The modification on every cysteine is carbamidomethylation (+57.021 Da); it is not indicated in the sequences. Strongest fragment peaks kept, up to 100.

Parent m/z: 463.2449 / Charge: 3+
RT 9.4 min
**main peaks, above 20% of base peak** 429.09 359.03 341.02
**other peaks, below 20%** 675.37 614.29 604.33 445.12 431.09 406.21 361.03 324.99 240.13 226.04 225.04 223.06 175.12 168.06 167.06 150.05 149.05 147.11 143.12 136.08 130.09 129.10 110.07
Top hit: NNKGEAVAAEEKK
Match probability: 90%
Chemical formula: C57H98N18O22
Mass error: +1.8 ppm
Bonds covered: 4 of 12
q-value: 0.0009
Precursor neutral mass: 1386.713 Da
Matched peaks:
129.10	y1-H2O
130.09	y1-NH3
147.11	y1
604.33	y5
614.29	b6
675.37	y6

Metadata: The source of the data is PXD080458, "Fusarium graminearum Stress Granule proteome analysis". Sample species: Fusarium graminearum. Conditions of this sample: extract: stress granule-enriched fraction. Digestion protease: trypsin. Acquisition was done on Q Exactive.